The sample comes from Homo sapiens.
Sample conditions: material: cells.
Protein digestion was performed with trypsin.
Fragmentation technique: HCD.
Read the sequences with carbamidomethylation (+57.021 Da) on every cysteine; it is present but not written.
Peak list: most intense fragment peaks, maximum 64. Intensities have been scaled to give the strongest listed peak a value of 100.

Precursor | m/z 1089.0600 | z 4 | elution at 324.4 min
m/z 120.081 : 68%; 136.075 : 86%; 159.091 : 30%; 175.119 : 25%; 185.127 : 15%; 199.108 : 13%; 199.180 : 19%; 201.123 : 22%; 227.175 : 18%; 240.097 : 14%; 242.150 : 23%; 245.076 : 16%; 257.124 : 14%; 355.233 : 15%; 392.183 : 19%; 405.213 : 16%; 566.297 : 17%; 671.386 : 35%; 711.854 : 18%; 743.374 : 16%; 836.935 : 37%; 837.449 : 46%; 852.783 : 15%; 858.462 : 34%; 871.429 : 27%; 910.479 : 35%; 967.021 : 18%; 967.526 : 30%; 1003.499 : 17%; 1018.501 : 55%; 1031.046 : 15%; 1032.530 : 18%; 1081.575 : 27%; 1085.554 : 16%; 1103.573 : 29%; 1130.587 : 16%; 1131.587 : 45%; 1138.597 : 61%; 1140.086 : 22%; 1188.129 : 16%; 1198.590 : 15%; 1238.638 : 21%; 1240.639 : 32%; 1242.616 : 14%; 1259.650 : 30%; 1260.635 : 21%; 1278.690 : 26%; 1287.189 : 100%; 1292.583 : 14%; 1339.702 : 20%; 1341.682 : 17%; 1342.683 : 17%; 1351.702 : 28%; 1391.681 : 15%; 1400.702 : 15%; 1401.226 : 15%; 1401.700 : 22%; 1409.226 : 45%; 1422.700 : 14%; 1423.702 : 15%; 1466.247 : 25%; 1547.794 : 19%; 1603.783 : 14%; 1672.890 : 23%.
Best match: LLQQMEQFIQYLDEPTVNTQIFPHVVHGFLDTNPAIR as its M+1 isotope, 90%
Mods: none
Formula: C199H303N51O57S
Monoisotopic mass: 4351.2100 Da
Matched intensity: 78%
Cleavages seen: 24 of 36
Protein: N-terminal kinase-like protein (SCYL1, Q96KG9)
Position in protein: 369-405
Organism: Homo sapiens
Precursor neutral mass: 4352.211 Da (M+1 peak)
Residues the ladder does not order: Q4-E6, P23-V25, G28-D31, T32-I36
Identified fragments:
- y23++, 1287.189
- imm. Y, 136.075
- imm. F, 120.081
- y20++, 1138.597
- b8, 1018.501
- y25++, 1409.226
- b9, 1131.587
- y15++, 836.935
- y16++, 910.479
- y6, 671.386
- y23+++, 858.462
- y11, 1240.639
- y17++ iso1, 967.526
- b10, 1259.650
- y10, 1103.573
- y24++, 1351.702
- y19++, 1081.575
- b7, 871.429
- y23-NH3++, 1278.690
- y1, 175.119
- int(LQ), 242.150
- y15, 1672.890
- int(TV), 201.123
- y22++, 1238.638
- y12, 1339.702
- a2, 199.180
- b26-H2O++, 1547.794
- int(YLD), 392.183
- b2, 227.175
- y17++, 967.021
- y24-H2O++, 1342.683
- b6, 743.374
- int(DE), 245.076
- y21++, 1188.129
- int(IQY), 405.213
- y10-H2O, 1085.554
- b3, 355.233
- int(AI), 185.127
- b11 iso1, 1423.702
- y25-NH3++, 1400.702
- y18++, 1031.046
- int(QQ), 257.124
- b10-NH3, 1242.616
- b11, 1422.700
- int(PT), 199.108